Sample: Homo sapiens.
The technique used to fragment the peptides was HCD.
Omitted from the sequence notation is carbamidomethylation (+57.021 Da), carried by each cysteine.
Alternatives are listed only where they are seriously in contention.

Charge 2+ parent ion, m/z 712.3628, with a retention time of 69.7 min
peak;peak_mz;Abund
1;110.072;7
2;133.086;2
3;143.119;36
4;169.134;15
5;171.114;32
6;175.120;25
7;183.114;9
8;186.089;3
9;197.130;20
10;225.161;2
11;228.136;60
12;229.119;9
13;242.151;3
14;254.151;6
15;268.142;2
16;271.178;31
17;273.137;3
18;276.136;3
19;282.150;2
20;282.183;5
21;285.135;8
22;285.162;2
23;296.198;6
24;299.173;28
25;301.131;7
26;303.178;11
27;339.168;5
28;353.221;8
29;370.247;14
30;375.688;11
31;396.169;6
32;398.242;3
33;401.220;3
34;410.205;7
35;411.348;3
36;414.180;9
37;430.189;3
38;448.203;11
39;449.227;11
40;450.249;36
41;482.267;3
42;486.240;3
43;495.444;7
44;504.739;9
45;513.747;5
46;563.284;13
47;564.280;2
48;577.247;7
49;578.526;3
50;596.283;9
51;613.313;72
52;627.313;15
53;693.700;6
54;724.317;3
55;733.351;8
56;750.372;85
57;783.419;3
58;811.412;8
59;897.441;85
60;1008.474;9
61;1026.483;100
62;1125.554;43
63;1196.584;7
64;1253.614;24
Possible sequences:
#1 GLGAVEFHYFQR, 99%
Matched intensity: 86%
From protein: tRNA:m(4)X modification enzyme TRM13 homolog (TRMT13, Q9NUP7)
Protein positions: 355-366
Order not shown by the fragments: G1-L2
Assignments: 175.120 -> y(1), 303.178 -> y(2), 450.249 -> y(3), 613.313 -> y(4), 750.372 -> y(5), 897.441 -> y(6), 449.227 -> y(6) 2+, 1026.483 -> y(7), 513.747 -> y(7) 2+, 1125.554 -> y(8), 563.284 -> y(8) 2+, 1196.584 -> y(9), 1253.614 -> y(10), 627.313 -> y(10) 2+, 171.114 -> b(2), 228.136 -> b(3), 299.173 -> b(4), 398.242 -> b(5), 811.412 -> b(8), 596.283 -> y(4)-NH3, 733.351 -> y(5)-NH3, 1008.474 -> y(7)-H2O, 504.739 -> y(7)-H2O 2+, 143.119 -> a(2), 271.178 -> a(4), 370.247 -> a(5), 783.419 -> a(8), 229.119 -> internal-VE, 242.151 -> internal-LGA, 273.137 -> internal-HY-CO, 276.136 -> internal-FQ, 285.135 -> internal-FH, 301.131 -> internal-HY, 396.169 -> internal-EFH-H2O, 414.180 -> internal-EFH, 448.203 -> internal-FHY, 577.247 -> internal-EFHY, 110.072 -> imm H